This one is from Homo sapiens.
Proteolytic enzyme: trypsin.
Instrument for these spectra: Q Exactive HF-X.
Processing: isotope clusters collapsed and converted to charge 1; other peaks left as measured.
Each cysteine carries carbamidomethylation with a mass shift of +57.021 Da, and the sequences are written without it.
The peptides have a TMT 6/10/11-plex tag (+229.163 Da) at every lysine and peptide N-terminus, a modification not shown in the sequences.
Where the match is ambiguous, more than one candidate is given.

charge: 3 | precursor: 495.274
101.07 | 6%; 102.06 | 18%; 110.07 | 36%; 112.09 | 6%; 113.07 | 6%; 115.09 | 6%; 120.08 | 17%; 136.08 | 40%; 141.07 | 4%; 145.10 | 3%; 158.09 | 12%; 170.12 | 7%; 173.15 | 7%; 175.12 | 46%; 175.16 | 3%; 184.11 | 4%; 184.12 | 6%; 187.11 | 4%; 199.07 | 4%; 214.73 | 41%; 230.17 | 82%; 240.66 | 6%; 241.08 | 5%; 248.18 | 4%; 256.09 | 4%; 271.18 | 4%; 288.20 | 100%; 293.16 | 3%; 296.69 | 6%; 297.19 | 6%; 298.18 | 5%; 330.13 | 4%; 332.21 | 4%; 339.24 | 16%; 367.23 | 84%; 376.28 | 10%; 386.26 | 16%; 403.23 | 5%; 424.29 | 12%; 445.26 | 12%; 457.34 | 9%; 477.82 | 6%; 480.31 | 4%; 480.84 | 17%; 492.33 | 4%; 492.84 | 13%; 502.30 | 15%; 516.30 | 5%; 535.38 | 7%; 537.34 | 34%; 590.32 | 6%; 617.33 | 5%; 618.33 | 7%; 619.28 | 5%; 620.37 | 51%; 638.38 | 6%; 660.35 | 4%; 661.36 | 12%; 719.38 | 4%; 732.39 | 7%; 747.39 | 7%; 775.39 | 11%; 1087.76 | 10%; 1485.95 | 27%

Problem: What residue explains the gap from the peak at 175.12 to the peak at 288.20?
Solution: The gap equals 113.08 and corresponds to leucine or isoleucine (L/I), which has a residue mass of 113.08.

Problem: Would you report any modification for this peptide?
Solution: Modifications to report: none.

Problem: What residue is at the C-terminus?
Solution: Arginine, written R.

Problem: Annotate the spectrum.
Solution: y1 175.12, y2 288.20, y3 403.23, y4 502.30, y5 617.33, y7 775.39, b1 367.23, b1^2+ 184.12, b2 480.31, b2^2+ 240.66, b3 537.34, b4 638.38, y1-NH3 158.09, y2-NH3 271.18, b4-H2O 620.37, a1 339.24, DVD internal 330.13, Imm-H 110.07, Imm-R-NH3 112.09, tag ion 230.17

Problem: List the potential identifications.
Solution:
1. HLGTAGTDVDLR, almost certain

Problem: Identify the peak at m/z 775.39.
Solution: Peak at m/z 775.39, assigned y7: the last 7 residues (GTDVDLR), charge 1+.

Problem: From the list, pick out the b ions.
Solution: b1, b2, b3 and b4.

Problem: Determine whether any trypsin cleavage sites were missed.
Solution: No site was missed.

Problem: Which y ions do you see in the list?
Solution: y1, y2, y3, y4, y5 and y7.